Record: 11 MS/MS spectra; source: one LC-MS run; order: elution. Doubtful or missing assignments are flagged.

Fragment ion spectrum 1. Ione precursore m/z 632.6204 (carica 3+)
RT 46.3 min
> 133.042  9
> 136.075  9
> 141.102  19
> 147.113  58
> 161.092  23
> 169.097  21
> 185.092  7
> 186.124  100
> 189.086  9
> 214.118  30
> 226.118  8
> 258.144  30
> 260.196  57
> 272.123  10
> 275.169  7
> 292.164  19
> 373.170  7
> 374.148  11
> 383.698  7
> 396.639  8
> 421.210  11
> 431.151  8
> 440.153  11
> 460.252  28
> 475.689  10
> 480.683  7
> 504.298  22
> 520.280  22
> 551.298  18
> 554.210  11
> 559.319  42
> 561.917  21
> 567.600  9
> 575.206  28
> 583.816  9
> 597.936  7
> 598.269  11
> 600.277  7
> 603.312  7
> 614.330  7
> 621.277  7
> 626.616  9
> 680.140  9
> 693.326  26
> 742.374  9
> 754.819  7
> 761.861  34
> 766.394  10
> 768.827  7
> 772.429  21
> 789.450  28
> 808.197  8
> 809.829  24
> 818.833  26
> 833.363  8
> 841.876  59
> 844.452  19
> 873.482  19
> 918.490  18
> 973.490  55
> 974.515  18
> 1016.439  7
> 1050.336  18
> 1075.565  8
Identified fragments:
m/z 186.12: a2
m/z 841.88: y15++
m/z 147.11: y1
m/z 260.20: y2
m/z 761.86: y14++
m/z 214.12: b2
m/z 258.14: KE internal
m/z 789.45: y7
m/z 818.83: b15++
m/z 693.33: y13++
m/z 809.83: b15-H2O++
m/z 918.49: y8
m/z 554.21: b10++
m/z 374.15: b3
m/z 440.15: b8++
m/z 133.04: imm(C(cam))
m/z 626.62: precursor-H2O+++
m/z 833.36: y15-NH3++
m/z 431.15: b8-H2O++
m/z 396.64: b7++
m/z 480.68: b9-H2O++
Candidates:
1. NVC[Carbamidomethyl]HGSDSVESANKEIK, carrying a sodium ion in place of a proton (+21.982 Da) at an undetermined site	very likely
From protein: Nucleoside diphosphate kinase (TRIADDRAFT_49508, B3S5J6); Position in protein: 114-130

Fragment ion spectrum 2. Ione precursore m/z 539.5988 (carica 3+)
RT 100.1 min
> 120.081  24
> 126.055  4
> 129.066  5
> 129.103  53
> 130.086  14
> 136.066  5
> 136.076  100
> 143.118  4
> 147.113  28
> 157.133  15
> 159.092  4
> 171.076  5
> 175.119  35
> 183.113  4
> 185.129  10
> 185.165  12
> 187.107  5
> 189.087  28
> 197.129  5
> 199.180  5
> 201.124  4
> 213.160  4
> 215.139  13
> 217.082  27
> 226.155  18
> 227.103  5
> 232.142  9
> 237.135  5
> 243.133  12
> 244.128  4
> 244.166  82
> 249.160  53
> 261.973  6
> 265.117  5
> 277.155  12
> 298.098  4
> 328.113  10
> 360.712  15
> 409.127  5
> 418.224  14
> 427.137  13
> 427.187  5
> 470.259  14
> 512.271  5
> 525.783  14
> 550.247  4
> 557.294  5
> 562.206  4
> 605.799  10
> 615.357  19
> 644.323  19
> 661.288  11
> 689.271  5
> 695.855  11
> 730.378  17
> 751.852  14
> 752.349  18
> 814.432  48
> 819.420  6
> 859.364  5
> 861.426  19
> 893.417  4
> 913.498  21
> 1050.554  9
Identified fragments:
m/z 136.08: imm(Y)
m/z 244.17: y2
m/z 129.10: y1-H2O
m/z 249.16: a2
m/z 814.43: y8
m/z 147.11: y1
m/z 913.50: y9
m/z 644.32: y6
m/z 226.16: y2-H2O
m/z 752.35: y13++ 13C
m/z 130.09: y1-NH3
m/z 470.26: y4
m/z 525.78: y10++
m/z 751.85: y13++
m/z 427.14: EC[Carbamidomethyl]H internal
m/z 277.16: b2
m/z 605.80: y11++
m/z 1050.55: y10
m/z 557.29: y5
m/z 187.11: y3++
m/z 237.14: HV internal
m/z 409.13: EC[Carbamidomethyl]H-H2O internal
m/z 227.10: PE internal
m/z 298.10: C[Carbamidomethyl]H internal
m/z 183.11: IS-H2O internal
m/z 201.12: IS internal
Candidates:
1. IYEC[Carbamidomethyl]HVGISSPEPK picked at isotope +1	near certain
Molecular formula: C71H110N18O23S; Intensity explained: 59%; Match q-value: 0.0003; From protein: 1,4-alpha-glucan branching enzyme (TRIADDRAFT_49690, B3RLP8); Position in protein: 180-193; Order not shown by the fragments: G7-I8

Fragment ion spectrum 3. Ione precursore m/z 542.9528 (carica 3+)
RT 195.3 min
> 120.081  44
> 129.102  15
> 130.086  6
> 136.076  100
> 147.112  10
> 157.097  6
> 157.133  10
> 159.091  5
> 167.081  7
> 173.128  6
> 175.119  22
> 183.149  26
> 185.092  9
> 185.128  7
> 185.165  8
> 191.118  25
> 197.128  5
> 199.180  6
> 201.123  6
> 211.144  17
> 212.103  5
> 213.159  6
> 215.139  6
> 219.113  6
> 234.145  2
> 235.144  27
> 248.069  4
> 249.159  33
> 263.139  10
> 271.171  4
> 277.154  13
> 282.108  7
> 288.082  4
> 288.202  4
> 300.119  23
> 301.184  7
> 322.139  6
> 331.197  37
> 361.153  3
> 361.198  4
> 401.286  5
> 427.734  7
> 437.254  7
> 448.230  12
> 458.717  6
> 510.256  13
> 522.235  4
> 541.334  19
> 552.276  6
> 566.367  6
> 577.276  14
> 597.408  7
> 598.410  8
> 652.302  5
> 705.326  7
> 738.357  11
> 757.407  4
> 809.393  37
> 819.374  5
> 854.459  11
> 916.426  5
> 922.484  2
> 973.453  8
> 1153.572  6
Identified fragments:
m/z 136.08: imm(Y)
m/z 331.20: y3
m/z 235.14: a2
m/z 300.12: PSD internal
m/z 541.33: y5
m/z 129.10: y1-H2O
m/z 510.26: PLPSD internal
m/z 854.46: y8
m/z 147.11: y1
m/z 263.14: b2
m/z 427.73: y8++
m/z 282.11: PSD-H2O internal
m/z 157.10: y3-H2O++
m/z 130.09: y1-NH3
m/z 1153.57: y11
m/z 757.41: y7
m/z 271.17: y5++
m/z 234.15: y2
Candidates:
1. VYPLPSDPSEPLPSK picked at isotope +1	near certain
Molecular formula: C75H116N16O24; Intensity explained: 40%; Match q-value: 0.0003; From protein: C2 domain-containing protein (TRIADDRAFT_58489, B3S2U9); Position in protein: 1408-1422; Order not shown by the fragments: V1-Y2, P3-L4, P5-D7, S9-E10, P11-L12

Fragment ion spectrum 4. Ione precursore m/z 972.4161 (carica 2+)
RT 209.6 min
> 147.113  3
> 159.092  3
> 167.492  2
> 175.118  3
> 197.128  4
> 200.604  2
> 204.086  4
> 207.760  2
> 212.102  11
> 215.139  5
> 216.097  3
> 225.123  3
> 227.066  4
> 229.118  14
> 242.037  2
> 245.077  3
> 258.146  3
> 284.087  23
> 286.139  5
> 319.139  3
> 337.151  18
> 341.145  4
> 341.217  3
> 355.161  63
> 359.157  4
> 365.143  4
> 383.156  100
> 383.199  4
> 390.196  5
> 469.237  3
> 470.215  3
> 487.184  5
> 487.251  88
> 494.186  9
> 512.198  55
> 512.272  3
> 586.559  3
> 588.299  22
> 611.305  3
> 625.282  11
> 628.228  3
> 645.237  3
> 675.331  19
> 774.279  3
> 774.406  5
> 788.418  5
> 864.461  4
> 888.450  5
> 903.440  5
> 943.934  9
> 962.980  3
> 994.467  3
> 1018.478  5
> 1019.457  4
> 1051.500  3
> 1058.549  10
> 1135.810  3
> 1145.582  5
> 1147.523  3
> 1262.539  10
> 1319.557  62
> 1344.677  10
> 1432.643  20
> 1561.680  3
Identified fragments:
m/z 383.16: b4
m/z 487.25: y4
m/z 355.16: a4
m/z 1319.56: y12
m/z 512.20: b5
m/z 284.09: b3
m/z 588.30: y5
m/z 1432.64: y13
m/z 675.33: y6
m/z 229.12: VE internal
m/z 625.28: b6
m/z 212.10: PN internal
m/z 1262.54: y11
m/z 494.19: b5-H2O
m/z 903.44: y8
m/z 286.14: GVE internal
m/z 788.42: y7
m/z 390.20: y3
m/z 1018.48: y9
m/z 365.14: b4-H2O
m/z 227.07: b2
m/z 341.15: PNE internal
m/z 147.11: y1
m/z 1561.68: y14
m/z 1147.52: y10
m/z 245.08: DE internal
m/z 258.15: y2-H2O
m/z 469.24: y4-H2O
Candidates:
1. EN[Ammonia-loss]GVEIGDEDDLSTPNEK	likely

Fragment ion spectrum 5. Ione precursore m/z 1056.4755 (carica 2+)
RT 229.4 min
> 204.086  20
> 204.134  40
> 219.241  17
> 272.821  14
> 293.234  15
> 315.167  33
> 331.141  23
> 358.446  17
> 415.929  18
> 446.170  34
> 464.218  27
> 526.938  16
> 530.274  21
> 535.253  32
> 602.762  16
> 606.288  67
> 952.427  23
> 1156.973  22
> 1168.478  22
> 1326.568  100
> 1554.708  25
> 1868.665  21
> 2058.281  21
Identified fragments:
m/z 1326.57: y13
m/z 606.29: y6
m/z 204.13: y2
m/z 446.17: C[Carbamidomethyl]GID internal
m/z 315.17: y3-H2O
m/z 535.25: y5
m/z 464.22: y4
m/z 1554.71: y15
m/z 952.43: y9
m/z 331.14: AVC[Carbamidomethyl] internal
m/z 1168.48: y11
Candidates:
1. GAVC[Carbamidomethyl]GIDLGTTN[Deamidated]SC[Carbamidomethyl]VAAMEGK	very likely
Molecular formula: C84H142N24O33S3; Intensity explained: 66%; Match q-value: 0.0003; From protein: Uncharacterized protein (TRIADDRAFT_64372, B3SBY2); Position in protein: 11-31; Order not shown by the fragments: G1-I6, D7-L8, G9-T10, T11-N12, S13-V15, M18-E19, G20-K21

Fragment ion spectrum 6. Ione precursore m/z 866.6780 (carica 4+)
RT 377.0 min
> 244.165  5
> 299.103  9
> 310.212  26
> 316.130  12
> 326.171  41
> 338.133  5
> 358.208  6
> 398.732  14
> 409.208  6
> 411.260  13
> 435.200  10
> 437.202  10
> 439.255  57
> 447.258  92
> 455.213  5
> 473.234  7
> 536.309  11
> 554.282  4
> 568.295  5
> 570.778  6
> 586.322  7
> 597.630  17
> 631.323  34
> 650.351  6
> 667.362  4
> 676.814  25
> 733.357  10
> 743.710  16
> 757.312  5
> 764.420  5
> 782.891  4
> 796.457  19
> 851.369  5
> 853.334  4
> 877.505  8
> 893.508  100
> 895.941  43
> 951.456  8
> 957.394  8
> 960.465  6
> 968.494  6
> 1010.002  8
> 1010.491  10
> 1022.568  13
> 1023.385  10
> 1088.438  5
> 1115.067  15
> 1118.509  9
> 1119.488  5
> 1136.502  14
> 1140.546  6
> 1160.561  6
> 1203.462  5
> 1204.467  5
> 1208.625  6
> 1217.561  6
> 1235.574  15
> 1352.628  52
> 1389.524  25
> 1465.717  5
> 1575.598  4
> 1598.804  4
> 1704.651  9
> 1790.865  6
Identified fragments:
m/z 439.26: PIVE internal
m/z 1352.63: y12
m/z 895.94: y16++
m/z 326.17: VEP internal
m/z 631.32: y5
m/z 310.21: IVP internal
m/z 676.81: y12++
m/z 597.63: y16+++
m/z 743.71: y20+++
m/z 1115.07: y20++
m/z 1235.57: b11
m/z 1136.50: b10
m/z 536.31: PIVEP internal
m/z 1010.49: y27+++
m/z 733.36: y13++
m/z 435.20: y3
m/z 1010.00: y18++
m/z 570.78: y10++
m/z 968.49: y8
m/z 1140.55: y10
m/z 960.47: y17++
m/z 1217.56: b11-H2O
m/z 1790.87: y16
m/z 1465.72: y13
m/z 455.21: VEPE internal
m/z 851.37: b7
m/z 1119.49: b10-NH3
m/z 782.89: y14++
Candidates:
1. YASIC[Carbamidomethyl]QQN[Deamidated]GIVPIVEPEVIPDGDHSLPVC[Carbamidomethyl]QK	very likely
Molecular formula: C151H239N39O50S2; Intensity explained: 50%; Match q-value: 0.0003; From protein: Fructose-bisphosphate aldolase (TRIADDRAFT_38271, B3S803); Position in protein: 171-201; Order not shown by the fragments: Y1-I4, C5-Q7, N8-I10, P12-I13, P16-E17, P20-D21, G22-D23, H24-L26, P27-V28, C29-K31

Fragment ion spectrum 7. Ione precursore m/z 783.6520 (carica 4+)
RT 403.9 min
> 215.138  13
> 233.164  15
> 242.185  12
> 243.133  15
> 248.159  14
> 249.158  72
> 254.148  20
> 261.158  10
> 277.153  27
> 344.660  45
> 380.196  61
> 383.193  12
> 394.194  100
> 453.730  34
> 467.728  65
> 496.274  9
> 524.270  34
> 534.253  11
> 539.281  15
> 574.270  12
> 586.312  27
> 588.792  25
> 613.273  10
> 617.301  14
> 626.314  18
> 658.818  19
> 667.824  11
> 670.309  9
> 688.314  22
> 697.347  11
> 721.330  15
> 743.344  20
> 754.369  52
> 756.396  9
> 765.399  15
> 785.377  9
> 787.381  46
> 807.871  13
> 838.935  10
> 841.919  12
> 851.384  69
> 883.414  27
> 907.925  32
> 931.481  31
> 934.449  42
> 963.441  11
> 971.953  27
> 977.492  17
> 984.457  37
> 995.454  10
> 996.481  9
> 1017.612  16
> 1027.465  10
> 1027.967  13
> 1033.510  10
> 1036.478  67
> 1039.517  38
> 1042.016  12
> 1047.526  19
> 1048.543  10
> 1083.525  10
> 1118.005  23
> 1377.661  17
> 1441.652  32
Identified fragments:
m/z 394.19: b7++
m/z 467.73: b8++
m/z 754.37: y7
m/z 787.38: b7
m/z 344.66: b6++
m/z 934.45: b8
m/z 984.46: y9
m/z 524.27: b9++
m/z 1441.65: y13
m/z 883.41: y8
m/z 588.79: b10++
m/z 688.31: b6
m/z 1047.53: b9
m/z 658.82: b12-H2O++
m/z 626.31: y5
m/z 1377.66: y13-CH4SO
m/z 977.49: y18++
m/z 233.16: FL-CO internal
m/z 721.33: y13++
m/z 539.28: y4
m/z 243.13: LE internal
m/z 617.30: b11++
m/z 248.16: y2
m/z 215.14: TL internal
m/z 1042.02: y19++
m/z 574.27: b5
m/z 242.19: LK internal
m/z 841.92: y15++
m/z 667.82: b12++
m/z 697.35: y6
m/z 1083.53: y10
m/z 1033.51: y19-NH3++
m/z 261.16: FL internal
m/z 785.38: y14++
Candidates:
1. ALHDHNVFLEGTLLKPNM[Oxidation]VTEGASYQTK picked at isotope +2	near certain
Molecular formula: C138H217N37O44S; Intensity explained: 53%; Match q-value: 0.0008; From protein: Fructose-bisphosphate aldolase (TRIADDRAFT_38271, B3S803); Position in protein: 213-240; Order not shown by the fragments: A1-H5, P16-M18, Y25-Q26, T27-K28

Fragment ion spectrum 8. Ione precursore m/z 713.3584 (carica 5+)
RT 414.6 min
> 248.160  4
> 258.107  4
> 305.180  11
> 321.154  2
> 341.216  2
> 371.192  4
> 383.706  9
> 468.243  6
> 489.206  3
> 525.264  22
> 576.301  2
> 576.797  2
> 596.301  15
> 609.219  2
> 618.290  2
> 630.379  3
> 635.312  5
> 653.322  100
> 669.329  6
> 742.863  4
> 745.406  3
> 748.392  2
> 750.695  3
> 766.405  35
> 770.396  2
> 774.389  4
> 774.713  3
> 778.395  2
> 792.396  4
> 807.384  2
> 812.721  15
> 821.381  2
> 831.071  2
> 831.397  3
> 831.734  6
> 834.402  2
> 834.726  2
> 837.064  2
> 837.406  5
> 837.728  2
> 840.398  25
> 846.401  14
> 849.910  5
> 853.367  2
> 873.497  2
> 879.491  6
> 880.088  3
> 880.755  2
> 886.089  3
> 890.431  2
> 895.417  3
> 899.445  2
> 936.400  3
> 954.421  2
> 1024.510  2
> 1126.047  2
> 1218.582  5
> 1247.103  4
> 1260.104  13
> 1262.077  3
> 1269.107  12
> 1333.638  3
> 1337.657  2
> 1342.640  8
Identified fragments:
m/z 653.32: y7
m/z 766.41: y8
m/z 525.26: y5
m/z 596.30: y6
m/z 812.72: b22+++
m/z 846.40: b23+++
m/z 1260.10: b23-H2O++
m/z 1269.11: b23++
m/z 305.18: y3
m/z 383.71: y8++
m/z 1342.64: b24++
m/z 669.33: b12++
m/z 468.24: y4
m/z 879.49: y9
m/z 1218.58: b22++
m/z 635.31: y7-H2O
m/z 849.91: b15++
m/z 742.86: b13++
m/z 371.19: b4-H2O
m/z 248.16: y2
m/z 258.11: b3-H2O
m/z 792.40: b14++
m/z 750.70: b20+++
m/z 895.42: b24+++
m/z 630.38: b6
m/z 1333.64: b24-H2O++
m/z 745.41: b7
m/z 1024.51: b18++
m/z 576.80: b10++ 13C
m/z 576.30: b10++
m/z 748.39: y8-H2O
m/z 899.45: b16++
m/z 1337.66: b12
m/z 873.50: b8
Candidates:
1. STSIKLDKYDADFVDVIHSDADTFLLGAGYGTK	likely

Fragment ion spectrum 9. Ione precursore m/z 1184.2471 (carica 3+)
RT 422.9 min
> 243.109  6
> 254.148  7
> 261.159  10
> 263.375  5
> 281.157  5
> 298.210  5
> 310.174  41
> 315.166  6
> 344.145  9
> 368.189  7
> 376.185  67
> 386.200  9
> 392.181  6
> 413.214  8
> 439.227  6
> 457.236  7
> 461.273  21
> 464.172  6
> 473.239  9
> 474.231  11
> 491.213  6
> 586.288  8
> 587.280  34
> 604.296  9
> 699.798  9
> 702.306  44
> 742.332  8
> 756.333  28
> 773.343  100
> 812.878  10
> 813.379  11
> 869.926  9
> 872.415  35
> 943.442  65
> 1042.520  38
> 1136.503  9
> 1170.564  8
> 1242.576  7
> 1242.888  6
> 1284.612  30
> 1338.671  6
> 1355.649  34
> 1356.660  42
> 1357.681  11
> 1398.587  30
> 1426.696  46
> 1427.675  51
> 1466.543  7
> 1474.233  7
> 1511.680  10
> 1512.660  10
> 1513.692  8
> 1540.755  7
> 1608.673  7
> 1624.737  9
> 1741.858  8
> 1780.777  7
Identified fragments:
m/z 773.34: y6
m/z 376.19: b3
m/z 943.44: y8
m/z 1426.70: y13
m/z 702.31: y5
m/z 1356.66: y12 13C
m/z 310.17: y2
m/z 1042.52: y9
m/z 872.42: y7
m/z 587.28: y4
m/z 1355.65: y12
m/z 1284.61: y11
m/z 1398.59: b11
m/z 756.33: y6-NH3
m/z 1511.68: b12
m/z 261.16: b2
m/z 386.20: LASN internal
m/z 1624.74: b13
m/z 473.24: y3
m/z 604.30: b5
m/z 344.15: DID internal
m/z 586.29: b5-H2O
m/z 413.21: ANQV internal
m/z 1170.56: y10
m/z 392.18: IDY internal
m/z 315.17: SNL internal
m/z 491.21: FDID internal
m/z 243.11: NQ internal
m/z 298.21: LLA internal
Candidates:
1. IFDIDYNEMQEILLASNLAANQVAVADNYYK picked at isotope +2	very likely
2. IFDIDYNEMQEILLASN[Deamidated]LAANQVAVADNYYK picked at isotope +1	long shot
Either deamidation, or the instrument picked a heavier isotope.
Molecular formula: C159H242N38O52S; Intensity explained: 73%; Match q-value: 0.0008; From protein: Pentatricopeptide repeat-containing protein-mitochondrial domain-containing protein (TRIADDRAFT_51543, B3RJP9); Position in protein: 815-845; Order not shown by the fragments: I1-F2, I4-D5, Y6-E11, L14-L18, Y30-K31

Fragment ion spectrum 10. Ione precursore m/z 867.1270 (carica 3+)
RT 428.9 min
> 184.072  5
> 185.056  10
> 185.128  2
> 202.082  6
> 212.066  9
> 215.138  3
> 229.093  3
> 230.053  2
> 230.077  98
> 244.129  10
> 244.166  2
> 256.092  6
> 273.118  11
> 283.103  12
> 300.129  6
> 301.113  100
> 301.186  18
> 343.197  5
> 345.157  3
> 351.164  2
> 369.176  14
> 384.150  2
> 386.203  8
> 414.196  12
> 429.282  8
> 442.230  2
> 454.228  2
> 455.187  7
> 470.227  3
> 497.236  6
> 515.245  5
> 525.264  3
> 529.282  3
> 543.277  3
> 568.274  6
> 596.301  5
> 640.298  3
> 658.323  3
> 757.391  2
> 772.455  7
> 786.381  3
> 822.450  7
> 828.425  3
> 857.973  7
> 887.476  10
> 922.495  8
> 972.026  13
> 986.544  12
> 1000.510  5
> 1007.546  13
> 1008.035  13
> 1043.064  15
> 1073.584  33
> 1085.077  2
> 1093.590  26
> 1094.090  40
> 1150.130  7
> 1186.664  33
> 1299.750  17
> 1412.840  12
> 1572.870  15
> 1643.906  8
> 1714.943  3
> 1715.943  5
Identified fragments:
m/z 301.11: b3
m/z 230.08: b2
m/z 1094.09: y21++ 13C
m/z 1073.58: y10
m/z 1186.66: y11
m/z 1093.59: y21++
m/z 301.19: y3
m/z 1299.75: y12
m/z 1043.06: y20++
m/z 1572.87: y14
m/z 1007.55: y19++
m/z 972.03: y18++
m/z 986.54: y9
m/z 1412.84: y13
m/z 283.10: b3-H2O
m/z 414.20: b4
m/z 273.12: a3
m/z 887.48: y8
m/z 244.13: TAA internal
m/z 212.07: b2-H2O
m/z 922.50: y17++
m/z 429.28: y4
m/z 386.20: a4
m/z 1643.91: y15
m/z 822.45: y15++
m/z 772.46: y7
m/z 857.97: y16++
m/z 1150.13: y22++
m/z 497.24: b5-H2O
m/z 202.08: a2
m/z 568.27: b6-H2O
m/z 515.25: b5
m/z 343.20: TAAV internal
m/z 1715.94: y16 13C
m/z 1714.94: y16
m/z 215.14: IT internal
m/z 640.30: b7-NH3
m/z 345.16: AC[Carbamidomethyl]L internal
m/z 185.13: AI internal
m/z 1085.08: y21-NH3++
m/z 244.17: y2
Candidates:
1. N[Deamidated]NAITAAVEAAC[Carbamidomethyl]LILSVDETIKGPK	toss-up
2. NN[Deamidated]AITAAVEAAC[Carbamidomethyl]LILSVDETIKGPK	toss-up
The doubt is over which residue is modified.
From protein: T-complex protein 1 subunit eta (TRIADDRAFT_51102, B3SBX6); Position in protein: 504-528

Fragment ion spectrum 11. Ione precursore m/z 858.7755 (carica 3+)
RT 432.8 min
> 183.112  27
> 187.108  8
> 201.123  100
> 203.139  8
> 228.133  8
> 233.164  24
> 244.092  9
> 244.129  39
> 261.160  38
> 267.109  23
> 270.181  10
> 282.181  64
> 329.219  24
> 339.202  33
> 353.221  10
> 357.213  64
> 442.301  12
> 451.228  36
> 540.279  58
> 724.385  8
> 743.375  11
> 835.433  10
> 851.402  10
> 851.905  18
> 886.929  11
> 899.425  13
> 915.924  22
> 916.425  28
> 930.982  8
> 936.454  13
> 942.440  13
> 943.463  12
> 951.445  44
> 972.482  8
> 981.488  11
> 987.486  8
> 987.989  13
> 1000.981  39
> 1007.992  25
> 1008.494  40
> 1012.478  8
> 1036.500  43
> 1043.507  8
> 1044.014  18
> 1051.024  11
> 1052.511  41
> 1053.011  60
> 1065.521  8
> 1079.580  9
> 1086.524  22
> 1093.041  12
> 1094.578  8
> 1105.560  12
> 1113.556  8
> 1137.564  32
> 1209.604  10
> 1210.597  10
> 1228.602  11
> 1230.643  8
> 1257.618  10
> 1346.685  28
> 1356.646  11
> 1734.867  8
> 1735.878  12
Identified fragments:
m/z 201.12: b2
m/z 282.18: b3-H2O
m/z 357.21: b4
m/z 1053.01: y19++ 13C
m/z 540.28: y5
m/z 1052.51: y19++
m/z 244.13: SVG internal
m/z 451.23: ALHE internal
m/z 339.20: b4-H2O
m/z 1137.56: y21++
m/z 1346.69: y12
m/z 183.11: b2-H2O
m/z 329.22: a4
m/z 1044.01: y19-NH3++
m/z 987.99: y18++
m/z 981.49: y9
m/z 270.18: VGI internal
m/z 835.43: y8-NH3
m/z 1209.60: y11
m/z 1094.58: y10
m/z 724.39: y7
m/z 203.14: y2
m/z 1043.51: y19-H2O++
Candidates:
1. LSVGIEDTADLLHDIEQALHEALA picked at isotope +1	near certain
Molecular formula: C112H181N29O40; Intensity explained: 52%; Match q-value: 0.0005; From protein: cystathionine gamma-lyase (TRIADDRAFT_64137, B3S3V3); Position in protein: 371-394; Order not shown by the fragments: L1-S2, D7-L12, E16-Q17, A18-L19, H20-A22, L23-A24

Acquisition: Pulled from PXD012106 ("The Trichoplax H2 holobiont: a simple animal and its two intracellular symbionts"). The sample originates from Trichoplax sp. H2. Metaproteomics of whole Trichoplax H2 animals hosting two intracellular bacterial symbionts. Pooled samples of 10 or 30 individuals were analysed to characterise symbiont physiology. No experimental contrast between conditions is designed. Conditions of this sample: material: whole animals. enzyme=trypsin. Acquired on Q Exactive with HCD.